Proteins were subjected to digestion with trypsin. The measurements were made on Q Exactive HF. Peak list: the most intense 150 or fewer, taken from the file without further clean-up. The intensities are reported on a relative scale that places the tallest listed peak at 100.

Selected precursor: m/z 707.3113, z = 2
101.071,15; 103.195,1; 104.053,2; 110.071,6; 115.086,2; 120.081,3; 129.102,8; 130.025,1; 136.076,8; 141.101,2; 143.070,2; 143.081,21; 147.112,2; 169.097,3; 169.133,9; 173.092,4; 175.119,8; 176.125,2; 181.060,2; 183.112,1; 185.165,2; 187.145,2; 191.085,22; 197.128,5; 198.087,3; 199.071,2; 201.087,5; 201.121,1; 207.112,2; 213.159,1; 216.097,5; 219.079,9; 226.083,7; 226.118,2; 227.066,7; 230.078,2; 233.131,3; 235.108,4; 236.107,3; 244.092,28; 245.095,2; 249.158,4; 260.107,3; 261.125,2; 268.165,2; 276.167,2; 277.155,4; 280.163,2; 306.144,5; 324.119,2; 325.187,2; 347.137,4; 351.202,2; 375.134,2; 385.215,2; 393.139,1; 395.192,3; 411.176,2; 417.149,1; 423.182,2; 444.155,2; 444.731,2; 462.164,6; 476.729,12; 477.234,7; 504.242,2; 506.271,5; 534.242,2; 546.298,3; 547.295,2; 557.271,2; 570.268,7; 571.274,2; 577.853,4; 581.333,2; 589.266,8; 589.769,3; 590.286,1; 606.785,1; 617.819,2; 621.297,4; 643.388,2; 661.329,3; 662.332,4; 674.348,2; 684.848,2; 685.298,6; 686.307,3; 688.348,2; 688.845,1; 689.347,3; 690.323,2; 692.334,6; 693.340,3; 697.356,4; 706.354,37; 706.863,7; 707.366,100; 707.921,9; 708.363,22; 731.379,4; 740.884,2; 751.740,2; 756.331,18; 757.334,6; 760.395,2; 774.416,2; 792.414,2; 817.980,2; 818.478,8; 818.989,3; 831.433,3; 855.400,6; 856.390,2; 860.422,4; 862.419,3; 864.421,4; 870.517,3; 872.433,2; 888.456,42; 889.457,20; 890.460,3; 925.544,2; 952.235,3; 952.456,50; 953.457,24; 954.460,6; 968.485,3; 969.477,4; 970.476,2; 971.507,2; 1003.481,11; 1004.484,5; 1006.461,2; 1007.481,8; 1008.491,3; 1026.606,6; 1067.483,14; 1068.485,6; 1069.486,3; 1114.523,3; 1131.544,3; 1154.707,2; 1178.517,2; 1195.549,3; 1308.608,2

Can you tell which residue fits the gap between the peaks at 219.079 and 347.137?
Between the peaks lies a gap of 128.058, matching glutamine (Q), for which the residue mass is 128.059.

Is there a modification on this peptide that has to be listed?
Yep: oxidation on M9.

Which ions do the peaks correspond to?
- 175.119: y1 +R
- 276.167: y2 +T
- 570.268: y4 +M[Oxidation]F
- 685.298: y5 +D
- 756.331: y6 +A
- 855.400: y7 +V
- 952.456: y8 +P
- 476.729: y8(2+)
- 1067.483: y9 +D
- 534.242: y9(2+)
- 1195.549: y10 +Q
- 219.079: b2 +SM
- 347.137: b3 +Q
- 462.164: b4 +D
- 506.271: y4-CH4SO
- 621.297: y5-CH4SO
- 692.334: y6-CH4SO
- 888.456: y8-CH4SO
- 444.731: y8-CH4SO(2+)
- 1003.481: y9-CH4SO
- 1131.544: y10-CH4SO
- 1178.517: y10-NH3
- 589.266: y10-H2O(2+)
- 444.155: b4-H2O
- 191.085: a2
- 268.165: int PVA
- 375.134: int MQD
- 101.071: Imm-Q
- 104.053: Imm-M
- 120.081: Imm-F
- 176.125: y1 isotope
- 477.234: y8(2+) isotope
- 571.274: y4 isotope
- 589.769: y10-H2O(2+) isotope
- 686.307: y5 isotope
- 693.340: y6-CH4SO isotope
- 757.334: y6 isotope
- 889.457: y8-CH4SO isotope
- 890.460: y8-CH4SO 2nd isotope
- 953.457: y8 isotope
- 954.460: y8 2nd isotope
- 1004.484: y9-CH4SO isotope
- 1068.485: y9 isotope
- 1069.486: y9 2nd isotope

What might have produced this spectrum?
SMQDPVADM[Oxidation]FTR, probability 0.99

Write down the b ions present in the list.
b2, b3 and b4.

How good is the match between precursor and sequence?
The calculated m/z comes out at 707.3105, for an error of +1.1 ppm.

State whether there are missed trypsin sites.
No.

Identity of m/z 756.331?
The m/z 756.331 peak is y6, meaning the last 6 residues (ADMFTR), charge 1+.